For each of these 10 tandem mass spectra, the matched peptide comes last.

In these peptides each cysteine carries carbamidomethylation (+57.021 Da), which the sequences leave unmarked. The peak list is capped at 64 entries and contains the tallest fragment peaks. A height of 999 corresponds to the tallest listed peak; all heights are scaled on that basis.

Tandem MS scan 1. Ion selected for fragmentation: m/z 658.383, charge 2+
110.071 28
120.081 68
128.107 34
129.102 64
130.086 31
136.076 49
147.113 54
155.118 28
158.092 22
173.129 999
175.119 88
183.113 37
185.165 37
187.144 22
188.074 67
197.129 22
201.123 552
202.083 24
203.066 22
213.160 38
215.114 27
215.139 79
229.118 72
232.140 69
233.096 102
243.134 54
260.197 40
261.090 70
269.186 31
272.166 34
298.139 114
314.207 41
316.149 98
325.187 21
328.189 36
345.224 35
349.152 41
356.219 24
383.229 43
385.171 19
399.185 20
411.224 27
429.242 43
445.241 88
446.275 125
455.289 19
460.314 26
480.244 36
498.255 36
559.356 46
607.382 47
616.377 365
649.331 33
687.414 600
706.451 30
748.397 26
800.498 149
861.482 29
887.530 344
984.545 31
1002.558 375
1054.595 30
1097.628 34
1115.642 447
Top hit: TVLDSIAGITIGR
Certainty: near certain
Molecular formula: C57H102N16O19; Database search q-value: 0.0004
Interpreted peaks: a2 at 173.129; y7 at 687.414; b2 at 201.123; y11 at 1115.642; y10 at 1002.558; y6 at 616.377; y9 at 887.530; y8 at 800.498; y4 at 446.275; LDS-H2O internal at 298.139; LDS internal at 316.149; y1 at 175.119; IT internal at 215.139; LD internal at 229.118; y2 at 232.140; y5 at 559.356; b3 at 314.207; VL internal at 213.160; b2-H2O at 183.113; VL-CO internal at 185.165; VLD internal at 328.189; b5-H2O at 498.255; y3 at 345.224; y11-H2O at 1097.628; y10-H2O at 984.545; y2-NH3 at 215.114; b4-H2O at 411.224; IT-CO internal at 187.144; y1-NH3 at 158.092; DS internal at 203.066; IT-H2O internal at 197.129

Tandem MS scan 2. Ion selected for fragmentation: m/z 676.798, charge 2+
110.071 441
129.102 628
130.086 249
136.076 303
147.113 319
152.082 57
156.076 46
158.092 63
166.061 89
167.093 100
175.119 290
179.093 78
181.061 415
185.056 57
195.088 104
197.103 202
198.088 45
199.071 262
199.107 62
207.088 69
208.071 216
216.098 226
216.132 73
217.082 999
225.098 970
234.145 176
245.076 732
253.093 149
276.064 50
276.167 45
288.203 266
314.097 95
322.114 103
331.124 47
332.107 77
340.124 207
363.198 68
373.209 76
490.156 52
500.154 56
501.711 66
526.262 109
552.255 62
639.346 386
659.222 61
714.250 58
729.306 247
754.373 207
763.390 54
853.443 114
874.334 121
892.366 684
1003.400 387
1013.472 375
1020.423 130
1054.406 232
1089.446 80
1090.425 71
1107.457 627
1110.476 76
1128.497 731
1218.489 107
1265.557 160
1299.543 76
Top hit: SHDCVDIYSTR
Certainty: near certain
Molecular formula: C55H85N17O21S; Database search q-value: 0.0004
Interpreted peaks: b2 at 225.098; y9 at 1128.497; immonium H at 110.071; y5 at 639.346; y8 at 1013.472; immonium Y at 136.076; y1 at 175.119; y6 at 754.373; b3 at 340.124; a2 at 197.103; y10 at 1265.557; y7 at 853.443; y4 at 526.262; b3-H2O at 322.114; b2-H2O at 207.088; y3 at 363.198; y1-NH3 at 158.092; b6 at 714.250; b4 at 500.154; DCVD internal at 490.156; y2 at 276.167

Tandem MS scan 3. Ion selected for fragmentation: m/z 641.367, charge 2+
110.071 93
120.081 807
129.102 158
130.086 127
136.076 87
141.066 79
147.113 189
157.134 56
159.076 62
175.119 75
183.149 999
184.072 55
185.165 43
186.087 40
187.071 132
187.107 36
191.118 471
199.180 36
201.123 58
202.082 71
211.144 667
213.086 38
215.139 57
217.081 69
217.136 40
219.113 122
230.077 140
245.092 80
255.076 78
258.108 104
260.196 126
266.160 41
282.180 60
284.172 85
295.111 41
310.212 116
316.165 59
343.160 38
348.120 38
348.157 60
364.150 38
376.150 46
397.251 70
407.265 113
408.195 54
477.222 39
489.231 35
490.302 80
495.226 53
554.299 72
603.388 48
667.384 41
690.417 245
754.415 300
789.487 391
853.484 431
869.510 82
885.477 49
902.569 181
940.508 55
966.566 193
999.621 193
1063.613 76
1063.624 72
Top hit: AFPLVSLM[Oxidation]FLK
Certainty: near certain
Molecular formula: C63H100N12O14S; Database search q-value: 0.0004
Interpreted peaks: immonium F at 120.081; a2 at 191.118; y7 at 853.484; y7-CH4SO at 789.487; y6 at 754.415; y6-CH4SO at 690.417; y8 at 966.566; y9-CH4SO at 999.621; y1 at 147.113; y8-CH4SO at 902.569; y1-H2O at 129.102; y1-NH3 at 130.086; y2 at 260.196; b2 at 219.113; PLV internal at 310.212; y3 at 407.265; y4-CH4SO at 490.302; y9 at 1063.624; y4 at 554.299; SLM[Oxidation] internal at 348.157; b3 at 316.165; LM[Oxidation]F internal at 408.195; SLM[Oxidation]F internal at 495.226; y5-CH4SO at 603.388; y5 at 667.384

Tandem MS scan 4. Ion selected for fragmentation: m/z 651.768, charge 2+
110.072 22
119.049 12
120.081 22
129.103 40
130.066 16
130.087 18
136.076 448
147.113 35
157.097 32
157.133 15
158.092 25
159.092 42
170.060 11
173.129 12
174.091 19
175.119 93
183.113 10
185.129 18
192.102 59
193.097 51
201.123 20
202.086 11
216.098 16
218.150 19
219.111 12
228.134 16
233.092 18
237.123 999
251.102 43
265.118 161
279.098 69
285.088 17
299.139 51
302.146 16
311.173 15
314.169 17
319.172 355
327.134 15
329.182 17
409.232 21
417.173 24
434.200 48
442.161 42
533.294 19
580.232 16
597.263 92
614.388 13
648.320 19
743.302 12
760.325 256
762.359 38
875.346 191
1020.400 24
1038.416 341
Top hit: TYYDYYDGSR
Certainty: near certain
Molecular formula: C59H75N13O21; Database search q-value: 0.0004; Protein: Lysophospholipid acyltransferase 6 isoform X1 (LOC118264603, A0A9R0CXX9)
Interpreted peaks: a2 at 237.123; immonium Y at 136.076; y3 at 319.172; y8 at 1038.416; y6 at 760.325; y7 at 875.346; b2 at 265.118; y1 at 175.119; y5 at 597.263; YD internal at 279.098; YY-CO internal at 299.139; y4 at 434.200; YD-CO internal at 251.102; YYD internal at 442.161; y1-NH3 at 158.092; y4-NH3 at 417.173; y8-H2O at 1020.400; y3-NH3 at 302.146; y5-NH3 at 580.232; YY internal at 327.134; y6-NH3 at 743.302

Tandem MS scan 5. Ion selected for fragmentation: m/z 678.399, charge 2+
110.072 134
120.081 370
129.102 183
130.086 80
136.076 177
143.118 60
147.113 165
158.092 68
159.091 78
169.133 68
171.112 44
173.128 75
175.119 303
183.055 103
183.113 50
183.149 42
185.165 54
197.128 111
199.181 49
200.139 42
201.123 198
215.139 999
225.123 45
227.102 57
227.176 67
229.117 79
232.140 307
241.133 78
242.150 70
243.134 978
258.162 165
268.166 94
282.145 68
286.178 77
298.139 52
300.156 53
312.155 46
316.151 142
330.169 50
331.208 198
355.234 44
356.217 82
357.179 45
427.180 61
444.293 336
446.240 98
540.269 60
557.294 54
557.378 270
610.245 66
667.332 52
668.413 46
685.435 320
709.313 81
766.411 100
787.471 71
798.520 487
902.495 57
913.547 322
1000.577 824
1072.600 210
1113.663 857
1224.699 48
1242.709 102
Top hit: IELSDLQILVGR
Certainty: near certain
Molecular formula: C60H106N16O19; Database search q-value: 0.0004
Interpreted peaks: a2 at 215.139; b2 at 243.134; y10 at 1113.663; y9 at 1000.577; y7 at 798.520; y4 at 444.293; y8 at 913.547; y6 at 685.435; y2 at 232.140; y1 at 175.119; y5 at 557.378; y3 at 331.208; LS internal at 201.123; LSD internal at 316.151; y11 at 1242.709; b3 at 356.217; DL internal at 229.117; LS-CO internal at 173.128; LQ internal at 242.150; y1-NH3 at 158.092; IL internal at 227.176; b5-H2O at 540.269; LSD-H2O internal at 298.139; LS-H2O internal at 183.113; IL-CO internal at 199.181; y11-H2O at 1224.699; y6-NH3 at 668.413; DLQ internal at 357.179; b2-H2O at 225.123; LQI internal at 355.234

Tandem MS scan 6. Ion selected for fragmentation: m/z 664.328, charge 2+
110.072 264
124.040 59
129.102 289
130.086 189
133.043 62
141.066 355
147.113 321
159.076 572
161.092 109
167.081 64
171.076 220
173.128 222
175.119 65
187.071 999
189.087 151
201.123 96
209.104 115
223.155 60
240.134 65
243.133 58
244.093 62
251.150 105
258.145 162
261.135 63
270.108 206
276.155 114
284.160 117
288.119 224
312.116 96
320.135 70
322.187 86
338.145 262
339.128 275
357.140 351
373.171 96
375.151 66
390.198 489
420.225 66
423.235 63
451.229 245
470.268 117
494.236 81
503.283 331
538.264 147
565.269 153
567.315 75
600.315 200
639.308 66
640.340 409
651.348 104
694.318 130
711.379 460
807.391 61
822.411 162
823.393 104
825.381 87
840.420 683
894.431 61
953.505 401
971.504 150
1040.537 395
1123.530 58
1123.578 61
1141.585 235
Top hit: GETSIEAHINEK
Certainty: near certain
Molecular formula: C55H90N16O22; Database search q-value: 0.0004
Interpreted peaks: b2 at 187.071; y7 at 840.420; a2 at 159.076; y3 at 390.198; y6 at 711.379; y5 at 640.340; y8 at 953.505; y9 at 1040.537; b4-H2O at 357.140; y4 at 503.283; y1 at 147.113; y1-H2O at 129.102; immonium H at 110.072; EAH internal at 338.145; IEAH internal at 451.229; y10 at 1141.585; b3 at 288.119; SI-CO internal at 173.128; TS-H2O internal at 171.076; b3-H2O at 270.108; y1-NH3 at 130.086; y2-H2O at 258.145; y7-H2O at 822.411; TS internal at 189.087; AH internal at 209.104; y2 at 276.155; TS-CO internal at 161.092; HI internal at 251.150; y7-NH3 at 823.393; SI internal at 201.123; y3-NH3 at 373.171; b8 at 825.381; AHI internal at 322.187; HINE internal at 494.236; EAH-H2O internal at 320.135; b4 at 375.151; NE internal at 244.093; y10-H2O at 1123.578; HI-CO internal at 223.155; IE internal at 243.133

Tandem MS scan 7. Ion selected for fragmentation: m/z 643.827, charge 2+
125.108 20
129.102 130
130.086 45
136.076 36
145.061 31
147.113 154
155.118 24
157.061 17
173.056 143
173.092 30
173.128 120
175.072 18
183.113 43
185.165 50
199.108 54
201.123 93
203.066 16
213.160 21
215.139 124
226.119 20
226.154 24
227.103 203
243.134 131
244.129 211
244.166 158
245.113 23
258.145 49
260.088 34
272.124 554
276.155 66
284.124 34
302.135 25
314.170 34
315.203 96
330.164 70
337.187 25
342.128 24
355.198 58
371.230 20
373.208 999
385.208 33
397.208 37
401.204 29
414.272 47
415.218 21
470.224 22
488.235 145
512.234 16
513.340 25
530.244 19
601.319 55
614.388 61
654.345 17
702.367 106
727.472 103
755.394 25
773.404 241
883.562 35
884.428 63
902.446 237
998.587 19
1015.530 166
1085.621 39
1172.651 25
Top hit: DGVIEATLDPEK
Certainty: near certain
Molecular formula: C55H91N13O22; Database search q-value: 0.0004
Interpreted peaks: y3 at 373.208; b3 at 272.124; y7 at 773.404; y8 at 902.446; a3 at 244.129; PE internal at 227.103; y9 at 1015.530; y1 at 147.113; y4 at 488.235; b2 at 173.056; IE internal at 243.134; y1-H2O at 129.102; TL internal at 215.139; y6 at 702.367; TLD internal at 330.164; y2 at 276.155; y8-H2O at 884.428; y3-H2O at 355.198; y5 at 601.319; PE-CO internal at 199.108; VI-CO internal at 185.165; y2-H2O at 258.145; y1-NH3 at 130.086; EAT-H2O internal at 284.124; IEA internal at 314.170; b4 at 385.208; a2 at 145.061; AT internal at 173.092; ATLD internal at 401.204; EAT internal at 302.135; y7-H2O at 755.394; DPE internal at 342.128; y4-H2O at 470.224; IEAT internal at 415.218; VI internal at 213.160

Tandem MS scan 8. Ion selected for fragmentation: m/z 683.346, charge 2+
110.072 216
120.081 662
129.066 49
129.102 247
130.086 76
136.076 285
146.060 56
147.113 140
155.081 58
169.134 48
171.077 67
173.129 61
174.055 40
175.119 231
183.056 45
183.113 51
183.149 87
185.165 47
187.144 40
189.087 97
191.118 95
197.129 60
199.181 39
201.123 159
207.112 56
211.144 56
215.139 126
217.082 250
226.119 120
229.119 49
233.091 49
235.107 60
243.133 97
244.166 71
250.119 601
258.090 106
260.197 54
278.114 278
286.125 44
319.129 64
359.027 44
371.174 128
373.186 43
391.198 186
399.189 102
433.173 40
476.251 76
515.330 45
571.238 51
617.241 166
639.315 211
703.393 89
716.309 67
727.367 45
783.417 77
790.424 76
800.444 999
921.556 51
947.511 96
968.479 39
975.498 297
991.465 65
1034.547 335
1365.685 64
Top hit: NYIPCIMDVIK
Certainty: very likely
Molecular formula: C61H100N14O17S2; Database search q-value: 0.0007
Interpreted peaks: a2 at 250.119; y8 at 975.498; immonium Y at 136.076; b2 at 278.114; y1-H2O at 129.102; b3 at 391.198; PCIMD internal at 617.241; y1 at 147.113; IPC internal at 371.174; y1-NH3 at 130.086; PCIMDV internal at 716.309; p at 1365.685; y2 at 260.197; b3-H2O at 373.186

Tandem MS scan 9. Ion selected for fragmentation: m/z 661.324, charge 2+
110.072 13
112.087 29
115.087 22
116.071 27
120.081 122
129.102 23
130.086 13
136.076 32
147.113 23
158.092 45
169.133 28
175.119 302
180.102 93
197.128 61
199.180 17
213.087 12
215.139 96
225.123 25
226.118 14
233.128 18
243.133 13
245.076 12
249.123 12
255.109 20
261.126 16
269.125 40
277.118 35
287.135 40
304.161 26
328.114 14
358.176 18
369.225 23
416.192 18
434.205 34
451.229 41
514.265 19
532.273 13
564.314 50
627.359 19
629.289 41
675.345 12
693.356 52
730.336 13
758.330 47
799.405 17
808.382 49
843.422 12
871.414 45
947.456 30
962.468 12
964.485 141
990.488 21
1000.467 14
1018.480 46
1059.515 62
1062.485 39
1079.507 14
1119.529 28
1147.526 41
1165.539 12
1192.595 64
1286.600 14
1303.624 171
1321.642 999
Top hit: ELDRDELFER
Certainty: near certain
Molecular formula: C56H88N16O21; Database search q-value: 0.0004
Interpreted peaks: p at 1321.642; y1 at 175.119; y7 at 964.485; immonium F at 120.081; a2 at 215.139; y9 at 1192.595; y5 at 693.356; y4 at 564.314; y6 at 808.382; b6 at 758.330; b8 at 1018.480; b7 at 871.414; y1-NH3 at 158.092; b9 at 1147.526; y3 at 451.229; b5 at 629.289; y2-NH3 at 287.135; y8-NH3 at 1062.485; FE internal at 277.118; y3-NH3 at 434.205; y7-NH3 at 947.456; immonium R-NH3 at 112.087; a9 at 1119.529; y2 at 304.161; b2-H2O at 225.123; a8 at 990.488; b4 at 514.265; y8 at 1079.507; b8-H2O at 1000.467; b2 at 243.133; a6 at 730.336; y5-H2O at 675.345; FE-CO internal at 249.123; a7 at 843.422; DE internal at 245.076

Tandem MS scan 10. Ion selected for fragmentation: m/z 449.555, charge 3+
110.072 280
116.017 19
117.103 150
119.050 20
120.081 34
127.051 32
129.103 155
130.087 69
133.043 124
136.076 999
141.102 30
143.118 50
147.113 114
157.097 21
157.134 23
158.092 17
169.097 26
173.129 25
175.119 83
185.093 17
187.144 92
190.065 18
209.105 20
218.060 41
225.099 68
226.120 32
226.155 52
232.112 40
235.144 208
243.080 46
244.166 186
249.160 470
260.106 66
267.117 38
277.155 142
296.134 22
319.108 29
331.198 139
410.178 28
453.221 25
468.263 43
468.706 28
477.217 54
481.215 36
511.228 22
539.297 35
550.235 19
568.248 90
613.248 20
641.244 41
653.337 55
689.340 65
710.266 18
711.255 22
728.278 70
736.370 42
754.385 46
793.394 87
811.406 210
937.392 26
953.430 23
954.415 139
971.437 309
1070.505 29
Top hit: LYVCGTNAHSPK
Certainty: near certain
Molecular formula: C58H91N17O18S; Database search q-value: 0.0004
Interpreted peaks: immonium Y at 136.076; a2 at 249.160; y9 at 971.437; immonium H at 110.072; y8 at 811.406; y2 at 244.166; y1-H2O at 129.103; b2 at 277.155; y9-NH3 at 954.415; y3 at 331.198; immonium C(cam) at 133.043; y1 at 147.113; y8-H2O at 793.394; y1-NH3 at 130.087; HS internal at 225.099; VC internal at 260.106; y6 at 653.337; y9-H2O 2+ at 477.217; y2-H2O at 226.155; y7 at 754.385; y7-H2O at 736.370; CG internal at 218.060; VC-CO internal at 232.112; y5 at 539.297; y4-NH3 2+ at 226.120; CGT internal at 319.108; y10 at 1070.505; NAHS internal at 410.178; y9-H2O at 953.430; AHS internal at 296.134; y3-H2O 2+ at 157.097; AH internal at 209.105; CG-CO internal at 190.065; SP internal at 185.093

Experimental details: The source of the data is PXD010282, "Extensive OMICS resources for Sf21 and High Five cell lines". The study covers Spodoptera frugiperda and Trichoplusia ni. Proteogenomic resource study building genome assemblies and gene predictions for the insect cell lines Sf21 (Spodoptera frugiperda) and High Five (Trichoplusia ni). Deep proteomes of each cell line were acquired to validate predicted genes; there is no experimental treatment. The proteins had been digested by trypsin. Note that fragments of known charge are reported as if singly charged.